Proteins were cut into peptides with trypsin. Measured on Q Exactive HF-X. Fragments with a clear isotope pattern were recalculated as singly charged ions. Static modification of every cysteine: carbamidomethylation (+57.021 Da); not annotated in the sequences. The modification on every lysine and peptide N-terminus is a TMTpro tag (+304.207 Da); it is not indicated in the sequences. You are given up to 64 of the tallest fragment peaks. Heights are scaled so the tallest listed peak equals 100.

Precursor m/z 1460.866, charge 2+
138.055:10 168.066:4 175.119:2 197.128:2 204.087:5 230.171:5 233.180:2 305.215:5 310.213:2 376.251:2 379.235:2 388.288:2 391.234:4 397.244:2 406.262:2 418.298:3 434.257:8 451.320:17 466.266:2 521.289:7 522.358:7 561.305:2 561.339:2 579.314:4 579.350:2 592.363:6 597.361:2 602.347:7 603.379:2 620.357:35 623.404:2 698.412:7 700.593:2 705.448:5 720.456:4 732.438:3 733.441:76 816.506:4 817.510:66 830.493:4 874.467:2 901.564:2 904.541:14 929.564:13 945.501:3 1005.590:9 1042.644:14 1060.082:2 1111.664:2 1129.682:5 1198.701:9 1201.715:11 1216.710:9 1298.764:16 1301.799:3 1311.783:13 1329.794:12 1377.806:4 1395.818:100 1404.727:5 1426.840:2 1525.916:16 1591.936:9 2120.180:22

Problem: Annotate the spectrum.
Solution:
451.320 y1 +K
522.358 y2 +A
623.404 y3 +T
720.456 y4 +P
817.510 y5 +P
904.541 y6 +S
1005.590 y7 +T
1201.715 y9 +PV
1298.764 y10 +P
1395.818 y11 +P
698.412 y11²⁺
1591.936 y13 +PV
434.257 b1 +E
521.289 b2 +S
620.357 b3 +V
733.441 b4 +I
830.493 b5 +P
929.564 b6 +V
1042.644 b7 +L
1129.682 b8 +S
1216.710 b9 +S
1329.794 b10 +L
1426.840 b11 +P
1525.916 b12 +V
1377.806 y11-H2O
602.347 b3-H2O
1111.664 b8-H2O
1198.701 b9-H2O
1311.783 b10-H2O
406.262 a1
592.363 a3
705.448 a4
901.564 a6
1301.799 a10
197.128 internal-PV
310.213 internal-VIP
391.234 internal-PVPP
397.244 internal-SVIP
579.314 internal-PPPVTS
597.361 internal-PVLSSL
305.215 cleaved tag

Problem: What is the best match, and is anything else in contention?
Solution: ESVIPVLSSLPVPPPVTSPPTAK
Probability correct: 99%

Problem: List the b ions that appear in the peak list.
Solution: b1, b2, b3, b4, b5, b6, b7, b8, b9, b10, b11 and b12.

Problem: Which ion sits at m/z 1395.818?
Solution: m/z 1395.818 is due to y11, that is, the last 11 residues (PPPVTSPPTAK), charge 1+.

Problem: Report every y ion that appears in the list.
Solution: y1, y2, y3, y4, y5, y6, y7, y9, y10, y11 and y13.